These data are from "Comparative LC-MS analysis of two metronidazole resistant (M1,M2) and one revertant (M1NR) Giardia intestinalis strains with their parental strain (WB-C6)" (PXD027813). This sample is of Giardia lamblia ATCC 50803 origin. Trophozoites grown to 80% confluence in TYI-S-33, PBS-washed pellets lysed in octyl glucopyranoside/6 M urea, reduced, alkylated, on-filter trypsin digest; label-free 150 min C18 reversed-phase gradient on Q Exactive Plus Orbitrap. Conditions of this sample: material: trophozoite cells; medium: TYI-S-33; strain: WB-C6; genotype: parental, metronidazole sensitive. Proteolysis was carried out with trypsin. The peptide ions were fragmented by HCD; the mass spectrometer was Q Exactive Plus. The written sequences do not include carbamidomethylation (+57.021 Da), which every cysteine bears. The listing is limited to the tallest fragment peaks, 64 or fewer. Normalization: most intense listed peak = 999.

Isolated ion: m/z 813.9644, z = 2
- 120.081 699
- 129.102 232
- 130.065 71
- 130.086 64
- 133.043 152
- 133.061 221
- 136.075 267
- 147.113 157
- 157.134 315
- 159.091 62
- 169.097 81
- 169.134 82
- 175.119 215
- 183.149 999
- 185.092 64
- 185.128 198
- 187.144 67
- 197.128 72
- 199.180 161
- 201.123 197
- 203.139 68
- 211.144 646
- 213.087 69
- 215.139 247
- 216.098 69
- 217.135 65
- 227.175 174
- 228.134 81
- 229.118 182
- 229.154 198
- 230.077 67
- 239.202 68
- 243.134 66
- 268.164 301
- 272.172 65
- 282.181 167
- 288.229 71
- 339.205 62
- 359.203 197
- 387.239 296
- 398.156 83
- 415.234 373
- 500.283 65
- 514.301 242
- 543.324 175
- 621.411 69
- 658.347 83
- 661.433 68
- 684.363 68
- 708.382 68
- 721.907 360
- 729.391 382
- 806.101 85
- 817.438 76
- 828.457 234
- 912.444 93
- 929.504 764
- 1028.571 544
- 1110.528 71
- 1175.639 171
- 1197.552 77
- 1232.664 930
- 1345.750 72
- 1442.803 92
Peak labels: {"imm(F)": 120.081, "a2": 157.134, "y1": 175.119, "internal IP-CO": 183.149, "internal SP": 185.092, "b2": 185.128, "internal VT": 201.123, "internal IP": 211.144, "internal DL": 229.118, "internal PIG": 268.164, "y2": 272.172, "b3": 282.181, "y3": 359.203, "internal PIGF": 415.234, "internal PIGFV": 514.301, "y5": 543.324, "y6": 658.347, "y14++": 721.907, "y7": 729.391, "y8": 828.457, "y9": 929.504, "y10": 1028.571, "y11": 1175.639, "y12": 1232.664, "y13": 1345.750, "y14": 1442.803}
Putative peptide: AIPIGFVTVADLASPR, very strong
Modified residues: none
Precursor mass error: +0.1 ppm
Share of listed intensity explained: 68%
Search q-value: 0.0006
Protein's organism: Giardia intestinalis
Neutral mass: 1625.914 Da